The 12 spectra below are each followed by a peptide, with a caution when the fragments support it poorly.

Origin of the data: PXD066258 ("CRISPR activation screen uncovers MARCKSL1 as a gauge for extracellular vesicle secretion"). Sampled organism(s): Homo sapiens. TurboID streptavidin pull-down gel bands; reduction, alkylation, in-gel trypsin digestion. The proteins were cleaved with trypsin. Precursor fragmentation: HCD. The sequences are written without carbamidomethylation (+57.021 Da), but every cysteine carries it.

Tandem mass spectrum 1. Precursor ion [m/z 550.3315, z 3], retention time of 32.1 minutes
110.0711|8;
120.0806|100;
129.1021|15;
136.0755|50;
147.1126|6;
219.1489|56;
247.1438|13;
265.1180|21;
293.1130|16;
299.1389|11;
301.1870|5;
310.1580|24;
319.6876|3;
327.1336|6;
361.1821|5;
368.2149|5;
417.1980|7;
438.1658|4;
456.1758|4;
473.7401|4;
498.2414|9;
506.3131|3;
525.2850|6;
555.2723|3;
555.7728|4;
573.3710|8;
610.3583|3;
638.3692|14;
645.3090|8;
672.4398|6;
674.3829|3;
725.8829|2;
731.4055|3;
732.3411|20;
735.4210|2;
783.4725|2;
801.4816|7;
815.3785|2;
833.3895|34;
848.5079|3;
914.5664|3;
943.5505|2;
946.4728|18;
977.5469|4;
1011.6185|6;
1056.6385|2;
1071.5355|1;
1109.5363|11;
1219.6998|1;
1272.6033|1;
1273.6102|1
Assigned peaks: no ion series assigned
Call: none found

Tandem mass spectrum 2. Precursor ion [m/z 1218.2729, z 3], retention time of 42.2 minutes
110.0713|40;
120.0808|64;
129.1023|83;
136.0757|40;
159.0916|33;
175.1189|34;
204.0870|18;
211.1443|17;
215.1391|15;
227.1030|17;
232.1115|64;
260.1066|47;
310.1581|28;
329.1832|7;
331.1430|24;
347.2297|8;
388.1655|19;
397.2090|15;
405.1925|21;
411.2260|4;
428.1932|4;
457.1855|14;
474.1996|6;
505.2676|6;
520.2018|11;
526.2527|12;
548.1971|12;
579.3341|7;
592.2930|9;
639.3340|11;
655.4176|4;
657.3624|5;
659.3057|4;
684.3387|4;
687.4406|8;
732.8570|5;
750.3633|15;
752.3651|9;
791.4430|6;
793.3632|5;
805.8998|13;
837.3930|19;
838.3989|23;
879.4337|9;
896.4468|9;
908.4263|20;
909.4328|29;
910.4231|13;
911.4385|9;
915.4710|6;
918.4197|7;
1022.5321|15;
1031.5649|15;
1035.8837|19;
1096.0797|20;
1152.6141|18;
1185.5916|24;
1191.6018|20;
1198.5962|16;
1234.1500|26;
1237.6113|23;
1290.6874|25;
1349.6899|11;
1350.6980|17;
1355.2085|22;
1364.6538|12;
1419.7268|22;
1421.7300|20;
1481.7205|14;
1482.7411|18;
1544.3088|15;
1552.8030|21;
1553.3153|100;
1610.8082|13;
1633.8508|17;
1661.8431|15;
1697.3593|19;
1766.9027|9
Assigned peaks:
347.2297	y3 +TVK
687.4406	y6 +VLQ
1031.5649	y18++
1096.0797	y19++ +E
1152.6141	y20++ +L
1234.1500	y21++ +Y
1290.6874	y22++ +L
1355.2085	y23++ +E
1419.7268	y24++ +E
1553.3153	y27++ +PGL
1661.8431	y29++ +GC
1697.3593	y30++ +A
260.1066	b2 +CV
331.1430	b3 +A
388.1655	b4 +G
548.1971	b5 +C
129.1023	y1-H2O
1022.5321	y18-H2O++
1544.3088	y27-H2O++
232.1115	a2
520.2018	a5
329.1832	internal QTV
397.2090	internal PGLE
526.2527	internal PGLEE
639.3340	internal PGLEEL
120.0808	Imm-F
136.0757	Imm-Y
Call: CVAGCPGLEELYLESNN(+0.98)IFISERPTDVLQTVK - very low, 20%; else CVAGCPGLEELYLESN(+0.98)NIFISERPTDVLQTVK - very low, 15%
The site of the modification is ambiguous.

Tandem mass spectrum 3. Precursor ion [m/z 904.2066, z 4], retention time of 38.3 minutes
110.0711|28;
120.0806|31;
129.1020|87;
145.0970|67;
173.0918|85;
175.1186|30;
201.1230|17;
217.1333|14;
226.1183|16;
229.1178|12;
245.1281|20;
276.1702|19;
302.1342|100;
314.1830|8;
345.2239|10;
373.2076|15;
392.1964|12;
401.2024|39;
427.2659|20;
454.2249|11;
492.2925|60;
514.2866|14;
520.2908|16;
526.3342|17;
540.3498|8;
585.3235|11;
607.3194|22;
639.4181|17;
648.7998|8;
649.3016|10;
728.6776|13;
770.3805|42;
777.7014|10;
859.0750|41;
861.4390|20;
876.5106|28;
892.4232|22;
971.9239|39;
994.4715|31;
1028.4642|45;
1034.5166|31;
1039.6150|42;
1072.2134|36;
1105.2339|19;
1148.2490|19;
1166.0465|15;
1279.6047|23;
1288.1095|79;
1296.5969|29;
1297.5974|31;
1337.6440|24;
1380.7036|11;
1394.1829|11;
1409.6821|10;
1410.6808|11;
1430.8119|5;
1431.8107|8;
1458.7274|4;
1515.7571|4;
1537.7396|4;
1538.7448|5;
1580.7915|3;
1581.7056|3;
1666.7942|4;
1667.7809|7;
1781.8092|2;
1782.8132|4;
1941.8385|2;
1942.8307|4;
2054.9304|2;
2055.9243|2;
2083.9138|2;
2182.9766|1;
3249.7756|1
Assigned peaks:
175.1186	y1 +R
345.2239	y3 +GL
492.2925	y4 +F
607.3194	y5 +D
770.3805	y6 +Y
454.2249	y7++ +H
994.4715	y8 +S
1296.5969	y11 +SSQ
648.7998	y11++
1409.6821	y12 +L
1538.7448	y13 +Q(+0.98)
1667.7809	y14 +E
1782.8132	y15 +D
1942.8307	y16 +C
971.9239	y16++
2055.9243	y17 +L
1028.4642	y17++
728.6776	y18+++ +K
1166.0465	y19++ +F
777.7014	y19+++
1288.1095	y21++ +PF
859.0750	y21+++
1337.6440	y22++ +V
1394.1829	y23++ +I
173.0918	b2 +TA
302.1342	b3 +E
401.2024	b4 +V
514.2866	b5 +L
585.3235	b6 +A
1039.6150	b10
1430.8119	b13 +PFF
1279.6047	y21-NH3++
145.0970	a2
373.2076	a4
201.1230	internal LS
217.1333	internal PF-CO
229.1178	internal EV
245.1281	internal PF
276.1702	internal FK
314.1830	internal ANK
392.1964	internal PFF
427.2659	internal LANK
520.2908	internal PFFK
110.0711	Imm-H
120.0806	Imm-F
649.3016	y11++ isotope
1297.5974	y11 isotope
1410.6808	y12 isotope
1431.8107	b13 isotope
Call: TAEVLANKIVPFFKLCDEQ(+0.98)LSSQSHYDFGLR - low, 60%; else TAEVLANKIVPFFKLCDEQLSSQ(+0.98)SHYDFGLR - very low, 35%
The site of the modification is ambiguous.

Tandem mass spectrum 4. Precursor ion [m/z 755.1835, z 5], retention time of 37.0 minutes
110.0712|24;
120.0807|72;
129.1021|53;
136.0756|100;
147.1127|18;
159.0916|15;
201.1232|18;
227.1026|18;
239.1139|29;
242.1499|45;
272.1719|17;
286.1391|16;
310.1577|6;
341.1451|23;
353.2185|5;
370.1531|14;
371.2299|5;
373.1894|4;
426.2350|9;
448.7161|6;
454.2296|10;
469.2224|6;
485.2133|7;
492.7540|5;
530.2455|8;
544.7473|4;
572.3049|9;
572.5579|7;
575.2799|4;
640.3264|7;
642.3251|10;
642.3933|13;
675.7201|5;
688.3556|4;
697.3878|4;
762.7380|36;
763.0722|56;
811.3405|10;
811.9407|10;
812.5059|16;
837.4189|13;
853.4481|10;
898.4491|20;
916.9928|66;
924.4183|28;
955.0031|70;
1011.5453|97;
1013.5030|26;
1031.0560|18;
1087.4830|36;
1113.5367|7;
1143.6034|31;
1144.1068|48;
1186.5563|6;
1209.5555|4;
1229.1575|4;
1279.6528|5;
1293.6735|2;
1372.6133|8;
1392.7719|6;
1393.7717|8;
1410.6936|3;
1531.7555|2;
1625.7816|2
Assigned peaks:
147.1127	y1 +K
642.3933	y5
812.5059	y7 +GI
916.9928	y15++
1031.0560	y17++ +N(+0.98)I
1144.1068	y19++ +PE
763.0722	y19+++
1229.1575	y21++ +GL
1293.6735	y22++ +E
485.2133	b4
811.3405	b7 +PND
924.4183	b8 +L
1087.4830	b9 +Y
1186.5563	b10 +V
1372.6133	b12 +EG
129.1021	y1-H2O
371.2299	y3-H2O
227.1026	internal PE
286.1391	internal VEG
110.0712	Imm-H
120.0807	Imm-F
136.0756	Imm-Y
159.0916	Imm-W
Call: FEAHPNDLYVEGLPEN(+0.98)IPFRSPSWYGIPRLEK - fairly high, 85%
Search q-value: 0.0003

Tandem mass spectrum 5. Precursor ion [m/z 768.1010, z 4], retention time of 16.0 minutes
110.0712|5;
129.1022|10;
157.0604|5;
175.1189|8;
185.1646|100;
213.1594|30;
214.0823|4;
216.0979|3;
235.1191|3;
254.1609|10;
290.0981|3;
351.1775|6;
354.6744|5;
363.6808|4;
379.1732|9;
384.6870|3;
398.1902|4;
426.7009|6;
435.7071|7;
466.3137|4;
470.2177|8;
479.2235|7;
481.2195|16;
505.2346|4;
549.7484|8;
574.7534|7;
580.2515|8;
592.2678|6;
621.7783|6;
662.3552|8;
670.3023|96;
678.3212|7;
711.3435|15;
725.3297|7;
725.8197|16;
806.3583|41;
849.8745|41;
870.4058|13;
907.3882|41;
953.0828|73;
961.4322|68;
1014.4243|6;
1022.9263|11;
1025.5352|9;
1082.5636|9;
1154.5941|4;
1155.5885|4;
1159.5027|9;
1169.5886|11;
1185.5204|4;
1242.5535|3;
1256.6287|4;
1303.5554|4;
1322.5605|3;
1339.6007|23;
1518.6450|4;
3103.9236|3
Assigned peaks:
175.1189	y1 +R
505.2346	y5
592.2678	y6 +S
961.4322	y10
481.2195	y10++
549.7484	y11++ +H
1185.5204	y12 +S
1242.5535	y13 +G
621.7783	y13++
1339.6007	y14 +P
670.3023	y14++
806.3583	y17++ +GSQ
849.8745	y18++ +S
907.3882	y19++ +N(+0.98)
1022.9263	y22++ +GSS
953.0828	y31+++
213.1594	b2 +LV
466.3137	b4 +PR
1025.5352	b11
1082.5636	b12 +G
1169.5886	b13 +S
1256.6287	b14 +S
216.0979	y4-NH3++
1322.5605	y14-NH3
725.3297	y15-H2O++
725.8197	y15-NH3++
1014.4243	y22-NH3++
185.1646	a2
235.1191	internal HP
254.1609	internal PR
290.0981	internal SSN(+0.98)
379.1732	internal PGSH
110.0712	Imm-H
Call: LVPRPGSGSSSGSSN(+0.98)SGSQPGSHPGSQSGSGER - high, 98%
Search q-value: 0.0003

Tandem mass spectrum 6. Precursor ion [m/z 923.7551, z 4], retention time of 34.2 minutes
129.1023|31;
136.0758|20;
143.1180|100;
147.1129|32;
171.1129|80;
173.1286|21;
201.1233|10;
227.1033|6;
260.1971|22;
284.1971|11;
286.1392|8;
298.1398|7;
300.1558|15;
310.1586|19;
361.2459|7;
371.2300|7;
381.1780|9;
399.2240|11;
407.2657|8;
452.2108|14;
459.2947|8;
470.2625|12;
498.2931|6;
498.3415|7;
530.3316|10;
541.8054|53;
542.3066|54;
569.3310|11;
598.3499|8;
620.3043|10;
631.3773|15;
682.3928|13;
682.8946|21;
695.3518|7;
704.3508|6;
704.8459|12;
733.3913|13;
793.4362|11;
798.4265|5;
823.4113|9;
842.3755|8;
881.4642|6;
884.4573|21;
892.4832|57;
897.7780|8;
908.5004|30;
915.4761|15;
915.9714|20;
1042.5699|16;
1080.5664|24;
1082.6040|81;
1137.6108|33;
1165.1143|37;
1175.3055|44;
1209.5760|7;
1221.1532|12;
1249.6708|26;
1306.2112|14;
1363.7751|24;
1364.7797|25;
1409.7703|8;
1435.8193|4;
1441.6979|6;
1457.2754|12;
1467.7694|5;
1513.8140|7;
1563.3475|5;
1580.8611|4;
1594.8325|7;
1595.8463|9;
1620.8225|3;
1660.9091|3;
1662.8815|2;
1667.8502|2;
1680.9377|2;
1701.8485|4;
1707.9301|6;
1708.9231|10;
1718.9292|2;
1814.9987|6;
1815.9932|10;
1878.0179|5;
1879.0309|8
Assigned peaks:
147.1129	y1 +K
260.1971	y2 +L
459.2947	y4 +AQ
530.3316	y5 +A
631.3773	y6 +T
1082.6040	y8 +PK(+226.08)
541.8054	y8++
598.3499	y9++ +L
1363.7751	y11 +PA
682.3928	y11++
1660.9091	y14 +PEA
1814.9987	y16 +PG
171.1129	b2 +AV
284.1971	b3 +L
470.2625	b5 +GE
569.3310	b6 +V
1878.0179	b18
1165.1143	b23++
129.1023	y1-H2O
371.2300	y3-NH3
143.1180	a2
173.1286	internal LS-CO
201.1233	internal LS
227.1033	internal PE
286.1392	internal GEV
298.1398	internal PEA
300.1558	internal LGE
381.1780	internal PGPE
399.2240	internal VLGE
452.2108	internal PGPEA
695.3518	internal PK(+226.08)TAA
823.4113	internal PK(+226.08)TAAQ
136.0758	Imm-Y
542.3066	y8++ isotope
682.8946	y11++ isotope
1364.7797	y11 isotope
1815.9932	y16 isotope
1879.0309	b18 isotope
Call: AVLGEVVLYSGARPLSHQPGPEAPALPK(+226.08)TAAQLK - low, 40%

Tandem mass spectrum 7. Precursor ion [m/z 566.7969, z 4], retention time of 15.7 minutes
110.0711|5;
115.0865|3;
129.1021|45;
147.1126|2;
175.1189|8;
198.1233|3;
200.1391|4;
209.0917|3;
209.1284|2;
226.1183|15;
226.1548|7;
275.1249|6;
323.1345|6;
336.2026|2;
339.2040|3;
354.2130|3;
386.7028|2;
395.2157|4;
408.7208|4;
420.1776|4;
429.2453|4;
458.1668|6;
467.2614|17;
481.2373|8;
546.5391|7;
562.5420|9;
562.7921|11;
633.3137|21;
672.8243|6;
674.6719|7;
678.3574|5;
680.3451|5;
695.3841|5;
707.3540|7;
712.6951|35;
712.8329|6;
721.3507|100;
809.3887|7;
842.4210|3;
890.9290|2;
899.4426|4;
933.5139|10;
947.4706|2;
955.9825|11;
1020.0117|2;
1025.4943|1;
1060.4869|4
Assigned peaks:
175.1189	y1 +R
633.3137	y5
1060.4869	y9
672.8243	y11++ +QR
721.3507	y12++ +P
481.2373	y12+++
842.4210	y14++ +NK
899.4426	y15++ +N
955.9825	y16++ +L
1020.0117	y17++ +Q
680.3451	y17+++
712.6951	y18+++ +P
226.1548	b2 +KP
354.2130	b3 +Q
695.3841	b6 +LNN
712.8329	y12-NH3++
890.9290	y15-NH3++
947.4706	y16-NH3++
209.1284	b2-NH3
336.2026	b3-H2O
678.3574	b6-NH3
562.5420	precursor-NH3++++
198.1233	internal PQ-CO
226.1183	internal PQ
339.2040	internal PQL
562.7921	precursor-NH3++++ isotope
Call: KPQLNNKPQRPSQN(+0.98)GCQIR - fairly high, 90%; else KPQLNNKPQRPSQ(+0.98)NGCQIR - very low, 5%
The site of the modification is ambiguous.

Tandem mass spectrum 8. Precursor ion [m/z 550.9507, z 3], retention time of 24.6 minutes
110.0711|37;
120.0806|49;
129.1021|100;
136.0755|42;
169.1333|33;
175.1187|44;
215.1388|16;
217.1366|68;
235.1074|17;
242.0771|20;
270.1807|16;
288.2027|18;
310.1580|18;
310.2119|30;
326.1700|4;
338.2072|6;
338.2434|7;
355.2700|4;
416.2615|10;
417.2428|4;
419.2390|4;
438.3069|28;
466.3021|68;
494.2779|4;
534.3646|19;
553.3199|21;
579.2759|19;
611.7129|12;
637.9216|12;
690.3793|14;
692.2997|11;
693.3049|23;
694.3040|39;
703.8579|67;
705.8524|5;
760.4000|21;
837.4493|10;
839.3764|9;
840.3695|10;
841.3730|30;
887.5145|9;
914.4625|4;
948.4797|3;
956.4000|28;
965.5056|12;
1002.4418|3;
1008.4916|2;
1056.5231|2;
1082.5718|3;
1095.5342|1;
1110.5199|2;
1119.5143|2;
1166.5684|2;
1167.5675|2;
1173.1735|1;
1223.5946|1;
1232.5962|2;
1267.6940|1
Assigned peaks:
175.1187	y1 +R
288.2027	y2 +L
416.2615	y3 +Q
553.3199	y4 +H
690.3793	y5 +H
837.4493	y6 +F
965.5056	y7 +Q
703.8579	y9++ +SK(+226.08)
760.4000	y10++ +I
948.4797	y7-NH3
217.1366	a2
110.0711	Imm-H
120.0806	Imm-F
Call: MISK(+226.08)QFHHQLR - medium, 80%

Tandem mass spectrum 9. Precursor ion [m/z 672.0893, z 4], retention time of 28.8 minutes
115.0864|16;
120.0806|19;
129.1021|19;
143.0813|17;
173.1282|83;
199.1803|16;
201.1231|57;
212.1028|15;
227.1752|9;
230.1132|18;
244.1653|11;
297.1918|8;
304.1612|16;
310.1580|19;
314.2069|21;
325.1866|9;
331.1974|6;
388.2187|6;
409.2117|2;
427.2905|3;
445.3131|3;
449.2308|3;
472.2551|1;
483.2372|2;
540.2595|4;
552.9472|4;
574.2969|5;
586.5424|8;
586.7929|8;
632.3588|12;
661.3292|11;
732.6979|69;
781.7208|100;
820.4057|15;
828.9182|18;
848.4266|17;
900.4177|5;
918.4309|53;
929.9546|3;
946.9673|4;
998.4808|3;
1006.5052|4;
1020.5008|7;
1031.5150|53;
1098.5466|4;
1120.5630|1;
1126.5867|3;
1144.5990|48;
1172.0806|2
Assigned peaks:
304.1612	y2 +ER
409.2117	y6++
449.2308	y11+++
828.9182	y14++ +PVD
552.9472	y14+++
1098.5466	y18++
732.6979	y18+++
1172.0806	y19++ +F
781.7208	y19+++
848.4266	y21+++ +SI
143.0813	b2 +AA
230.1132	b3 +S
820.4057	y14-NH3++
212.1028	b3-H2O
325.1866	b4-H2O
472.2551	b5-H2O
115.0864	a2
173.1282	internal SI-CO
201.1231	internal SI
483.2372	internal GAK(+226.08)
540.2595	internal GGAK(+226.08)
120.0806	Imm-F
Call: AASIFGGAK(+226.08)PVDTAAREREVEER - very low, 35%

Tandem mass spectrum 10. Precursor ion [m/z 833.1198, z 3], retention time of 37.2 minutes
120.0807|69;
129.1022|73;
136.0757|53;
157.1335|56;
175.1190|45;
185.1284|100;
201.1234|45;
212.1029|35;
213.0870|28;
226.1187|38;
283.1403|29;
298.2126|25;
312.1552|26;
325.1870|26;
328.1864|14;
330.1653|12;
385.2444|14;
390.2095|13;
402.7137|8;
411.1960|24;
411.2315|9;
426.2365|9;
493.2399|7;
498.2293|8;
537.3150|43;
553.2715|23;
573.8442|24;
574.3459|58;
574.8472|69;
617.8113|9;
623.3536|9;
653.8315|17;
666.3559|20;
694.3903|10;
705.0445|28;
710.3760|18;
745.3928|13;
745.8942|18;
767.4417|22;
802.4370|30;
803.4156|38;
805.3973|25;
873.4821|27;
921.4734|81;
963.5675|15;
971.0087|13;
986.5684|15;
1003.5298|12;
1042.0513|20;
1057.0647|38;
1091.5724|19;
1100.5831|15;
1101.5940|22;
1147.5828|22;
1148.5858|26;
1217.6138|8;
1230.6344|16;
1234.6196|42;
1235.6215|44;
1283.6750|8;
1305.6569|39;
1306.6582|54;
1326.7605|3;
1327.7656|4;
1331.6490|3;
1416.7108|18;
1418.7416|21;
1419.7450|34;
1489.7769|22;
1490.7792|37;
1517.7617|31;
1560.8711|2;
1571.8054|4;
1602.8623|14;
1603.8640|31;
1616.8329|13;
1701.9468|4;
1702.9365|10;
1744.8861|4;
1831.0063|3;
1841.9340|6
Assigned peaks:
175.1190	y1 +R
390.2095	y3 +NT
553.2715	y4 +Y
666.3559	y5 +L
803.4156	y6 +H
1003.5298	y8 +SI
1147.5828	y10 +GS
1234.6196	y11 +S
617.8113	y11++
1305.6569	y12 +A
1418.7416	y13 +L
1489.7769	y14 +A
745.3928	y14++
1602.8623	y15 +L
1057.0647	y20++
1100.5831	y21++ +S
185.1284	b2 +LA
298.2126	b3 +L
385.2444	b4 +S
1091.5724	y21-H2O++
157.1335	a2
136.0757	Imm-Y
745.8942	y14++ isotope
1148.5858	y10 isotope
1235.6215	y11 isotope
1306.6582	y12 isotope
1419.7450	y13 isotope
1490.7792	y14 isotope
Call: LALSPN(+0.98)AQVLALASGSSIHLYNTR - medium, 70%; else LALSPNAQ(+0.98)VLALASGSSIHLYNTR - very low, 25%
The site of the modification is ambiguous.

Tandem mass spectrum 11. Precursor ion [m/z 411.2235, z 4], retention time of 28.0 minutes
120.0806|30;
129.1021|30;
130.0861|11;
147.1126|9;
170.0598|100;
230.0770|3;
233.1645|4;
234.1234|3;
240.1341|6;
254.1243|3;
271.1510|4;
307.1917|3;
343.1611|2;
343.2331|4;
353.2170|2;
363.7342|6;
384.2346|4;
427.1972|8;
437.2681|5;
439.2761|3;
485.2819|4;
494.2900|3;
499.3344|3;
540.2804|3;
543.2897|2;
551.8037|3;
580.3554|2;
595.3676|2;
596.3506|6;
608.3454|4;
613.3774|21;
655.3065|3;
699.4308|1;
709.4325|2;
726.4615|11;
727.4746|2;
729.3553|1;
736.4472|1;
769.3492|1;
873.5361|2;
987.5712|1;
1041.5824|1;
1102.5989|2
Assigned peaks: no ion series assigned
Call: no peptide assigned

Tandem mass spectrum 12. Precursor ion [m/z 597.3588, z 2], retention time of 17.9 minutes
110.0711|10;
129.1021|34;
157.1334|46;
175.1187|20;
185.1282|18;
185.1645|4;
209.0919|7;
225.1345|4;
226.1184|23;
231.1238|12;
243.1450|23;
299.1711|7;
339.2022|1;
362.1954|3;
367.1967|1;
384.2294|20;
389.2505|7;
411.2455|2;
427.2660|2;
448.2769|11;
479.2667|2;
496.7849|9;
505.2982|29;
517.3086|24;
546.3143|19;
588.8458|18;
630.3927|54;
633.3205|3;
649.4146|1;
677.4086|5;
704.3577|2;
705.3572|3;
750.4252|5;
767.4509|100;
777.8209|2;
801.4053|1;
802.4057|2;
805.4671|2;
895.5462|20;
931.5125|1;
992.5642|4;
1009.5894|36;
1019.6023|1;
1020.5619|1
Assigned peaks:
175.1187	y1 +R
389.2505	y3 +TL
517.3086	y4 +Q
630.3927	y5 +I
767.4509	y6 +H
384.2294	y6++
895.5462	y7 +K
448.2769	y7++
1009.5894	y8 +N
505.2982	y8++
185.1282	b2 +AI
299.1711	b3 +N
427.2660	b4 +K
677.4086	b6 +HI
805.4671	b7 +Q
1019.6023	b9 +TL
750.4252	y6-NH3
992.5642	y8-NH3
496.7849	y8-NH3++
546.3143	b5-H2O
157.1334	a2
649.4146	a6
588.8458	precursor-NH3++
243.1450	internal NK
110.0711	Imm-H
Call: AINKHIQTLR - high, 99%
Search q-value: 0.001; Peptide ends: one end was not made by the enzyme